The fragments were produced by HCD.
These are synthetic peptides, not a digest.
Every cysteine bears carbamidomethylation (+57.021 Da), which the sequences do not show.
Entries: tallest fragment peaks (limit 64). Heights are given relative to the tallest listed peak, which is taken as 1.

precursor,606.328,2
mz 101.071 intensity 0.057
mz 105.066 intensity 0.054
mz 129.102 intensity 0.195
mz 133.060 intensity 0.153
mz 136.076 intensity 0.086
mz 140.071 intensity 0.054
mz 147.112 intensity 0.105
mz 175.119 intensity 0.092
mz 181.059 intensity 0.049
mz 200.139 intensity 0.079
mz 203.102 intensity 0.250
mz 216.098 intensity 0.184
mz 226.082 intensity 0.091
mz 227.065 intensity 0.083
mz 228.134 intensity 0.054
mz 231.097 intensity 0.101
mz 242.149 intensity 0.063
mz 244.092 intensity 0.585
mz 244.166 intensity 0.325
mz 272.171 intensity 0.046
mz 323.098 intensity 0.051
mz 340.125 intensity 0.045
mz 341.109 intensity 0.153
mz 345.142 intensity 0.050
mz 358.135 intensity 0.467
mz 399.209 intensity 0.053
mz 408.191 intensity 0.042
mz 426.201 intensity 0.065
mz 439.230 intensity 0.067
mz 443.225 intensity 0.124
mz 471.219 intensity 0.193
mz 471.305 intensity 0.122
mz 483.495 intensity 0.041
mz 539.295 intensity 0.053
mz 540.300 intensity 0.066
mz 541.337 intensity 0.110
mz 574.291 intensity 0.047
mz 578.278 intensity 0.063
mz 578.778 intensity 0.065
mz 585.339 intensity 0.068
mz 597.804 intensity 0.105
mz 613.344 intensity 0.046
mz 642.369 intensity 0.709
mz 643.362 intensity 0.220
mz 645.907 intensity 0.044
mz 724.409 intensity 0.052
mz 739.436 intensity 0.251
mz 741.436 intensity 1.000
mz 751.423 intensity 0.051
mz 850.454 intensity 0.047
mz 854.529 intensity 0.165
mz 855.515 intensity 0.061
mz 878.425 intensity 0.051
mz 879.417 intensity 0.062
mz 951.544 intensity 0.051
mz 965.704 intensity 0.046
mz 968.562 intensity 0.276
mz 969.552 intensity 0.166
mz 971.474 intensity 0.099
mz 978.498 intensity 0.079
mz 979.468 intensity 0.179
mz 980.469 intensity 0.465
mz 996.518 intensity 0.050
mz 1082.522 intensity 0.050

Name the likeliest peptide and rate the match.
DQNIVGNARPK, probability 99%

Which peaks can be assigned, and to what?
[(101.071, "imm. Q"), (129.102, "y1-18"), (147.112, "y1"), (200.139, "NI-28 internal"), (216.098, "a2"), (226.082, "b2-18"), (227.065, "b2-17"), (228.134, "NI internal"), (244.092, "b2"), (244.166, "y2"), (340.125, "b3-18"), (341.109, "b3-17"), (358.135, "b3"), (399.209, "GNAR internal"), (443.225, "a4"), (471.219, "b4"), (471.305, "y4"), (540.300, "y10-17^2+"), (585.339, "y5"), (642.369, "y6"), (724.409, "y7-17"), (741.436, "y7"), (854.529, "y8"), (951.544, "y9-17"), (968.562, "y9")]

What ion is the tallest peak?
m/z 741.436 is y7: the last 7 residues (VGNARPK), charge 1+.

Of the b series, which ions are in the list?
b2, b3 and b4.

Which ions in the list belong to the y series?
y1, y2, y4, y5, y6, y7, y8 and y9.

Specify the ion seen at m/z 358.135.
The peak at m/z 358.135 is b3: the first 3 residues (DQN), charge 1+.